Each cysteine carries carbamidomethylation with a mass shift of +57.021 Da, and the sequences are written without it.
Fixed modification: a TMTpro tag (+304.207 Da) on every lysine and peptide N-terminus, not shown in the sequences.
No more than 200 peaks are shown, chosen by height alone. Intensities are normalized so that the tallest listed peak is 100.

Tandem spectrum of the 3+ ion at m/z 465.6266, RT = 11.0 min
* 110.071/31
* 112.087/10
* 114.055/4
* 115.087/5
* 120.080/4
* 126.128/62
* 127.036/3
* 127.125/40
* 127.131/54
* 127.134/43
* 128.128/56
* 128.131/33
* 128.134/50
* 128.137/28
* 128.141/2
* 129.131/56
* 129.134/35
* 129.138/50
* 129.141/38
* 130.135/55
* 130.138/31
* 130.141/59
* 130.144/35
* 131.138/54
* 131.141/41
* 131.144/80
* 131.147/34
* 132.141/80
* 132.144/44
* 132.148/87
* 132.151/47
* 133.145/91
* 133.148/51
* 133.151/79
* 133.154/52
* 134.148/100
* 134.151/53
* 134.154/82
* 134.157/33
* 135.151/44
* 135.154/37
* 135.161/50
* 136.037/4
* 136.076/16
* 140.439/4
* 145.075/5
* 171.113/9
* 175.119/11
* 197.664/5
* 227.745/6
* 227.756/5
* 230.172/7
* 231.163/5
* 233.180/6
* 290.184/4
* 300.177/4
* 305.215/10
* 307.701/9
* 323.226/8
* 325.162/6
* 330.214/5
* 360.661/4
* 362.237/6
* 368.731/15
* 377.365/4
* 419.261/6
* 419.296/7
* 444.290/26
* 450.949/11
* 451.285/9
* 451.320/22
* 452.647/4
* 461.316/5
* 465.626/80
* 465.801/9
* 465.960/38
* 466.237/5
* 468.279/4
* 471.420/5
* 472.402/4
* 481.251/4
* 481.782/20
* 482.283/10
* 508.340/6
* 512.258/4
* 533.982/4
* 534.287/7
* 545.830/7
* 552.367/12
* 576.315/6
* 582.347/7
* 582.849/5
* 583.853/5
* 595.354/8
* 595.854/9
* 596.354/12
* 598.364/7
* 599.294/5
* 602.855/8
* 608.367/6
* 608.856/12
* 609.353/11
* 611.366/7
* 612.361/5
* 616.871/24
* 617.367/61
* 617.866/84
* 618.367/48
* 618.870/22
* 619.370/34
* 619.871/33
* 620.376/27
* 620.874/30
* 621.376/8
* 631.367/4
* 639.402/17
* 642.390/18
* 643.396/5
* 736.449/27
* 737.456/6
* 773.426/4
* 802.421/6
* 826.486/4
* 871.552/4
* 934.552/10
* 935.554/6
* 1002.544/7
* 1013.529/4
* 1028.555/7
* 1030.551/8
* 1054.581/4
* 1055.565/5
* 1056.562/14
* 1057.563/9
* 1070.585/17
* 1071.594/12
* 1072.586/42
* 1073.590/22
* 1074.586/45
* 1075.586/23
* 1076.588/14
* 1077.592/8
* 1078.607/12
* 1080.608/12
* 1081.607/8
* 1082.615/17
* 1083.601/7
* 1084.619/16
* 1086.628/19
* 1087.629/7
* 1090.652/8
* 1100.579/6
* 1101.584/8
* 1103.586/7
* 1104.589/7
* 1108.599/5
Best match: RPTPSTK
Certainty: 90%
Modifications: only the fixed ones
Calculated mass: 1393.8538 Da
Precursor mass error: +3.0 ppm
Explained intensity: 64%
Source protein: Centrosomal protein of 131 kDa (CEP131, Q9UPN4)
Taxon: Homo sapiens
Order taken from the database: none
Interpreted peaks: immonium R-NH3 at 112.087, reporter ion at 126.128, reporter ion at 127.125, reporter ion at 127.131, reporter ion at 127.134, reporter ion at 128.128, reporter ion at 128.131, reporter ion at 128.134, reporter ion at 128.137, reporter ion at 128.141, reporter ion at 129.131, reporter ion at 129.134, reporter ion at 129.138, reporter ion at 129.141, reporter ion at 130.135, reporter ion at 130.138, reporter ion at 130.141, reporter ion at 130.144, reporter ion at 131.138, reporter ion at 131.141, reporter ion at 131.144, reporter ion at 131.147, reporter ion at 132.141, reporter ion at 132.144, reporter ion at 132.148, reporter ion at 132.151, reporter ion at 133.145, reporter ion at 133.148, reporter ion at 133.151, reporter ion at 133.154, reporter ion at 134.148, reporter ion at 134.151, reporter ion at 134.154, reporter ion at 134.157, reporter ion at 135.151, reporter ion at 135.154, reporter ion at 135.161, b1^2 at 231.163, intact tag at 305.215, b3^2 at 330.214, y4^2 at 368.731, y5^2 at 419.261, y1 at 451.320, b1 at 461.316, p^3 at 465.626, p^3 isotope at 465.960, y2 at 552.367, y3 at 639.402, b3-NH3 at 642.390, b3-NH3 isotope at 643.396, y4 at 736.449, y4 isotope at 737.456, b5-NH3 at 826.486, y6 at 934.552, y6 isotope at 935.554

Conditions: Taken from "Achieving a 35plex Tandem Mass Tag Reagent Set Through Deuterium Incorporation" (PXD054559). organism=Homo sapiens. Experimental condition: material: cells. Proteolysis was carried out with trypsin. The spectra were recorded with HCD fragmentation.